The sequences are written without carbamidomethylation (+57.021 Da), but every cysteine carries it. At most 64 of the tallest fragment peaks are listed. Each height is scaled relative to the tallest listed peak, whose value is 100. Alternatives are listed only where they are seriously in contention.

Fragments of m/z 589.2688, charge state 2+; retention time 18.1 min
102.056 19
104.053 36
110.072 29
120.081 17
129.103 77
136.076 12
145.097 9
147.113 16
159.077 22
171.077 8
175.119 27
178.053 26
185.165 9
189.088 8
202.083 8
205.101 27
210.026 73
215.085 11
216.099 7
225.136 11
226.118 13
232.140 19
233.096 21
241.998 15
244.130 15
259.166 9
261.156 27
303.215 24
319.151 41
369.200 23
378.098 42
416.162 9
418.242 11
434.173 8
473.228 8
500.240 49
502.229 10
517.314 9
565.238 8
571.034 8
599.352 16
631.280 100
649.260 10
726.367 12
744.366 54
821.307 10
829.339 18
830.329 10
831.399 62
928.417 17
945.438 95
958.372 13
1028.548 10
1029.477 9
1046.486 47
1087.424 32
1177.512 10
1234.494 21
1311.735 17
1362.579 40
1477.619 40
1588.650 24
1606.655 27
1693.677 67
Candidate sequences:
#1 MTNSLMMHGR (prob. 99%)
Chemical formula: C46H80N16O14S3
Monoisotopic mass: 1176.5202 Da
Share of listed intensity explained: 41%
Bond coverage: 9 of 9
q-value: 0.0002
Protein match: Small ribosomal subunit protein uS7 (ACA1_149890, L8HC77)
Taxon: Acanthamoeba castellanii
Precursor neutral mass: 1176.523 Da
Residues the ladder does not order: none
What each peak is:
175.119  y1
232.140  y2
369.200  y3
500.240  y4
631.280  y5
744.366  y6
831.399  y7
945.438  y8
473.228  y8^2
1046.486  y9
233.096  b2
434.173  b4
928.417  y8-17
215.085  b2-18
416.162  b4-18
205.101  a2
202.083  NS internal
216.099  TN internal
104.053  imm M
110.072  imm H

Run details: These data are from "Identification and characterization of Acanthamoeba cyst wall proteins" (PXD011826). The origin of the sample is Acanthamoeba castellanii str. Neff. Cysts bead-beaten, cyst walls purified on Percoll gradient and membrane filtration, reduced, alkylated, trypsin or chymotrypsin digestion; C18 nanoUPLC, 2-40% ACN gradient 40 or 90 min, Q Exactive or Q Exactive HF, data-dependent. Conditions of this sample: strain: Neff; material: purified mature cyst walls. Proteolysis was carried out with trypsin.